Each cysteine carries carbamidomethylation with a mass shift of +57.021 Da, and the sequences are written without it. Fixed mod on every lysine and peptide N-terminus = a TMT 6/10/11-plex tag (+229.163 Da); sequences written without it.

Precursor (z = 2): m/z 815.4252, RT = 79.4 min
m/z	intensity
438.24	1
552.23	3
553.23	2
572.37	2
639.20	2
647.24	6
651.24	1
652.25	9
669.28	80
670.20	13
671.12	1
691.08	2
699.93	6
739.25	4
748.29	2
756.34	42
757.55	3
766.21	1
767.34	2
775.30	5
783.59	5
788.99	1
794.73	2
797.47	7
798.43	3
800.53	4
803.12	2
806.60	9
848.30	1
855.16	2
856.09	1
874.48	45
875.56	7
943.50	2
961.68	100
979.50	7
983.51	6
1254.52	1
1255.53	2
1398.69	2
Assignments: y5 = 572.37, b5 = 647.24, y6-NH3 = 652.25, y6 = 669.28, y6 M+1 = 670.20, y7-NH3 = 739.25, y7 = 756.34, b6 = 775.30, precursor-H2O²⁺ = 806.60, b7 = 874.48, b7 M+1 = 875.56, b8-H2O = 943.50, b8 = 961.68, y9 = 983.51, b12 = 1398.69
Suggested sequence: GFGGVQVSPPNENV
Estimated probability: 0.90
Other candidates: none
PTMs: only the fixed ones
Precursor mass error: -0.2 ppm
Bond coverage: 6 of 13
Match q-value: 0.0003
Specificity: one end was not made by the enzyme
Order not fixed by the main ion series: G1-V5, P10-E12, N13-V14

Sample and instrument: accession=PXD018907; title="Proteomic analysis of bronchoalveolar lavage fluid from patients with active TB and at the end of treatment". The biological material was derived from Homo sapiens. Sample details: material: bronchoalveolar lavage fluid supernatant; mixed groups: active TB pretreatment and end of treatment in one TMT set; extract: albumin and IgG depleted, C18 StageTip fractionated peptides; fraction: fraction 4. Cleavage enzyme: trypsin. Recorded with CID fragmentation (instrument: Orbitrap Fusion Lumos). The fragment scans are low resolution (about ±0.5 m/z).